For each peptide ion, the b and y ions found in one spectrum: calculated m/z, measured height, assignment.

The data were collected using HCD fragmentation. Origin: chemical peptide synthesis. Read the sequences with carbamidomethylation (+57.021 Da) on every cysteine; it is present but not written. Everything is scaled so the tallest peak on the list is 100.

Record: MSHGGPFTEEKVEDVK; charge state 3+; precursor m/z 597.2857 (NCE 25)
mz=147.113 intensity=9 annotation=y1
mz=219.080 intensity=1 annotation=b2
mz=246.181 intensity=67 annotation=y2
mz=356.139 intensity=6 annotation=b3
mz=359.211 intensity=1 annotation=y6++
mz=413.160 intensity=2 annotation=b4
mz=423.732 intensity=2 annotation=y7++
mz=470.182 intensity=2 annotation=b5
mz=490.251 intensity=1 annotation=y4
mz=589.319 intensity=7 annotation=y5
mz=601.269 intensity=4 annotation=b11++
mz=650.803 intensity=5 annotation=b12++
mz=689.348 intensity=5 annotation=y12++
mz=714.303 intensity=2 annotation=b7
mz=715.324 intensity=2 annotation=b13++
mz=717.414 intensity=3 annotation=y6
mz=717.859 intensity=27 annotation=y13++
mz=772.838 intensity=100 annotation=b14++
mz=786.389 intensity=7 annotation=y14++
mz=815.350 intensity=2 annotation=b8
mz=822.372 intensity=8 annotation=b15++
mz=829.905 intensity=4 annotation=y15++
mz=846.457 intensity=4 annotation=y7
mz=944.393 intensity=2 annotation=b9
mz=1073.436 intensity=4 annotation=b10

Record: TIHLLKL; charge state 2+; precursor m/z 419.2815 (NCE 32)
mz=132.102 intensity=56 annotation=y1
mz=215.139 intensity=16 annotation=b2
mz=260.197 intensity=47 annotation=y2
mz=289.687 intensity=9 annotation=b5++
mz=312.216 intensity=78 annotation=y5++
mz=352.198 intensity=100 annotation=b3
mz=368.758 intensity=11 annotation=y6++
mz=373.281 intensity=29 annotation=y3
mz=465.282 intensity=58 annotation=b4
mz=486.365 intensity=20 annotation=y4
mz=578.366 intensity=36 annotation=b5
mz=623.424 intensity=64 annotation=y5
mz=706.461 intensity=7 annotation=b6

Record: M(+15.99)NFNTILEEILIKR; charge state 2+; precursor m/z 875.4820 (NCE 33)
mz=175.119 intensity=38 annotation=y1
mz=262.086 intensity=63 annotation=b2
mz=303.214 intensity=23 annotation=y2
mz=409.154 intensity=40 annotation=b3
mz=416.298 intensity=16 annotation=y3
mz=507.321 intensity=3 annotation=y8++
mz=523.197 intensity=10 annotation=b4
mz=529.382 intensity=18 annotation=y4
mz=563.863 intensity=4 annotation=y9++
mz=614.387 intensity=3 annotation=y10++
mz=624.245 intensity=10 annotation=b5
mz=642.466 intensity=18 annotation=y5
mz=671.409 intensity=4 annotation=y11++
mz=737.329 intensity=3 annotation=b6
mz=744.943 intensity=8 annotation=y12++
mz=771.509 intensity=24 annotation=y6
mz=801.964 intensity=3 annotation=y13++
mz=850.413 intensity=3 annotation=b7
mz=900.551 intensity=45 annotation=y7
mz=1013.635 intensity=100 annotation=y8
mz=1126.719 intensity=48 annotation=y9
mz=1227.767 intensity=40 annotation=y10
mz=1341.810 intensity=55 annotation=y11
mz=1488.878 intensity=21 annotation=y12

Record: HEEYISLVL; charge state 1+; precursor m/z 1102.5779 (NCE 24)
mz=267.109 intensity=2 annotation=b2
mz=396.151 intensity=4 annotation=b3
mz=559.215 intensity=7 annotation=b4
mz=672.299 intensity=30 annotation=b5
mz=759.331 intensity=11 annotation=b6
mz=836.476 intensity=2 annotation=y7
mz=872.415 intensity=38 annotation=b7
mz=971.483 intensity=100 annotation=b8

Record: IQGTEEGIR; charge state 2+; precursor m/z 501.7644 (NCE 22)
mz=175.119 intensity=2 annotation=y1
mz=242.150 intensity=55 annotation=b2
mz=299.171 intensity=4 annotation=b3
mz=345.224 intensity=4 annotation=y3
mz=400.219 intensity=2 annotation=b4
mz=445.222 intensity=30 annotation=y8++
mz=474.267 intensity=4 annotation=y4
mz=603.310 intensity=5 annotation=y5
mz=704.357 intensity=4 annotation=y6
mz=761.379 intensity=100 annotation=y7
mz=889.437 intensity=7 annotation=y8

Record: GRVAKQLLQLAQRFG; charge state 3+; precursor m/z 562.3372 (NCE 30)
mz=223.108 intensity=8 annotation=y2
mz=320.698 intensity=18 annotation=b6++
mz=346.198 intensity=8 annotation=y6++
mz=377.240 intensity=45 annotation=b7++
mz=379.209 intensity=9 annotation=y3
mz=384.235 intensity=17 annotation=b4
mz=433.782 intensity=22 annotation=b8++
mz=497.811 intensity=21 annotation=b9++
mz=507.267 intensity=21 annotation=y4
mz=512.330 intensity=18 annotation=b5
mz=554.353 intensity=13 annotation=b10++
mz=578.305 intensity=82 annotation=y5
mz=640.389 intensity=12 annotation=b6
mz=691.389 intensity=100 annotation=y6
mz=736.441 intensity=7 annotation=y13++
mz=753.473 intensity=22 annotation=b7
mz=819.447 intensity=89 annotation=y7
mz=866.557 intensity=12 annotation=b8
mz=932.531 intensity=37 annotation=y8
mz=1045.615 intensity=6 annotation=y9

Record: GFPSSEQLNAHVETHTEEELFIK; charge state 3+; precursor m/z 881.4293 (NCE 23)
mz=147.113 intensity=8 annotation=y1
mz=205.097 intensity=17 annotation=b2
mz=623.819 intensity=17 annotation=y10++
mz=806.404 intensity=17 annotation=y13++
mz=841.923 intensity=8 annotation=y14++
mz=898.944 intensity=25 annotation=y15++
mz=955.486 intensity=25 annotation=y16++
mz=1008.525 intensity=8 annotation=y8
mz=1019.516 intensity=25 annotation=y17++
mz=1084.037 intensity=25 annotation=y18++
mz=1127.553 intensity=33 annotation=y19++
mz=1171.069 intensity=50 annotation=y20++
mz=1219.595 intensity=100 annotation=y21++

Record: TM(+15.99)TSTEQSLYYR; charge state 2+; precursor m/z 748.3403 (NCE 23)
mz=175.119 intensity=12 annotation=y1
mz=249.090 intensity=87 annotation=b2
mz=338.182 intensity=30 annotation=y2
mz=350.138 intensity=30 annotation=b3
mz=437.170 intensity=10 annotation=b4
mz=501.246 intensity=38 annotation=y3
mz=538.218 intensity=4 annotation=b5
mz=614.330 intensity=11 annotation=y4
mz=624.299 intensity=5 annotation=y10++
mz=667.260 intensity=7 annotation=b6
mz=697.816 intensity=10 annotation=y11++
mz=701.362 intensity=30 annotation=y5
mz=795.319 intensity=7 annotation=b7
mz=829.420 intensity=27 annotation=y6
mz=882.351 intensity=3 annotation=b8
mz=958.463 intensity=25 annotation=y7
mz=995.435 intensity=7 annotation=b9
mz=1059.510 intensity=31 annotation=y8
mz=1146.543 intensity=38 annotation=y9
mz=1158.498 intensity=6 annotation=b10
mz=1247.590 intensity=100 annotation=y10
mz=1321.562 intensity=3 annotation=b11

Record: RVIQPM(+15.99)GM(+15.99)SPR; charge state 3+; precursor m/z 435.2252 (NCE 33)
mz=175.119 intensity=8 annotation=y1
mz=249.163 intensity=9 annotation=b4++
mz=256.177 intensity=17 annotation=b2
mz=272.172 intensity=8 annotation=y2
mz=297.690 intensity=2 annotation=b5++
mz=359.204 intensity=18 annotation=y3
mz=369.261 intensity=61 annotation=b3
mz=404.178 intensity=18 annotation=y7++
mz=497.319 intensity=100 annotation=b4
mz=506.239 intensity=5 annotation=y4
mz=563.261 intensity=44 annotation=y5
mz=710.296 intensity=9 annotation=y6
mz=807.349 intensity=7 annotation=y7

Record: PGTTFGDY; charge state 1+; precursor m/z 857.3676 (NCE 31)
mz=155.081 intensity=44 annotation=b2
mz=182.081 intensity=17 annotation=y1
mz=256.129 intensity=95 annotation=b3
mz=297.108 intensity=21 annotation=y2
mz=354.130 intensity=24 annotation=y3
mz=357.177 intensity=82 annotation=b4
mz=501.198 intensity=28 annotation=y4
mz=504.245 intensity=41 annotation=b5
mz=561.267 intensity=21 annotation=b6
mz=602.246 intensity=16 annotation=y5
mz=676.294 intensity=100 annotation=b7